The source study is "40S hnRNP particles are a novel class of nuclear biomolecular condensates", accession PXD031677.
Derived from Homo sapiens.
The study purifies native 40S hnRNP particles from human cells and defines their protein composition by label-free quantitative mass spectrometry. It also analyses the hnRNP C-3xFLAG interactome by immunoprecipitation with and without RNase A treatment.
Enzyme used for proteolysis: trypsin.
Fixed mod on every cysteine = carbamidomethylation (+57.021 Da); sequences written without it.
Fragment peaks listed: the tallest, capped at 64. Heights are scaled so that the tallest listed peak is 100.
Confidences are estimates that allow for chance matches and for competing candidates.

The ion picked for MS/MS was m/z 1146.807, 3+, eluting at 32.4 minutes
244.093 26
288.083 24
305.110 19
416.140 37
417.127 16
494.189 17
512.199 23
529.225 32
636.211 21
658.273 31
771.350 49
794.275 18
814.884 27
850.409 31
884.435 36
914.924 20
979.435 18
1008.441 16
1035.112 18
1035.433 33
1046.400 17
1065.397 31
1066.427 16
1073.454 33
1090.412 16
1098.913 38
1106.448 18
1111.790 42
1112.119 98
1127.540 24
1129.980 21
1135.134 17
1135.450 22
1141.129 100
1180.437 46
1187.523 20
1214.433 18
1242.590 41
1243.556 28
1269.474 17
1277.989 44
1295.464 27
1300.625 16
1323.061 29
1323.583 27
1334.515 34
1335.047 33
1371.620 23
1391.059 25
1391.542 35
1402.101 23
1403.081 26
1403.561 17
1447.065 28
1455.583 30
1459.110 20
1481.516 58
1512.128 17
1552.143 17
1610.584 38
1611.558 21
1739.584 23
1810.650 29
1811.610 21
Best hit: GDDQLELIKDDEKEAEEGEDDRDSANGEDDS
How sure: very high, 99%
PTMs: none; Monoisotopic mass: 3437.3986 Da; Bond coverage: 20 of 30; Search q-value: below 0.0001; Source protein: Heterogeneous nuclear ribonucleoproteins C1/C2 (HNRNPC, P07910); Position in protein: 276-306; Protein's organism: Homo sapiens; Residues whose order the peaks leave open: G1-D3, K9-D10, K13-E14, G18-E19, R22-D23, S24-A25, G27-E28, D29-S31
Annotated peaks: 1141.129 = prec-NH3+++ | 1481.516 = y14+ | 771.350 = b7+ | 1180.437 = y11+ | 1277.989 = y23++ | 1242.590 = b11+ | 1610.584 = y15+ | 1098.913 = y20++ | 416.140 = b4+ | 884.435 = b8+ | 1334.515 = y24++ | 529.225 = b5+ | 1065.397 = y10+ | 658.273 = b6+ | 850.409 = b15++ | 1455.583 = y26++ | 1810.650 = y17+ | 1323.061 = b23++ | 1447.065 = y26-NH3++ | 1295.464 = y12+ | 814.884 = b14++ | 244.093 = internal DQ | 1391.059 = y25++ | 288.083 = b3+ | 1127.540 = b10+ | 1402.101 = b25++ | 1371.620 = b12+ | 1739.584 = y16+ | 512.199 = b5-NH3+ | 1129.980 = b20++ | 636.211 = y6+ | 914.924 = b16++ | 1459.110 = b26++ | 1187.523 = b21++ | 794.275 = y8+ | 979.435 = b17++ | 1552.143 = b28++ | 1269.474 = y23-NH3++ | 1512.128 = y27++ | 417.127 = internal GEDD | 1090.412 = y20-NH3++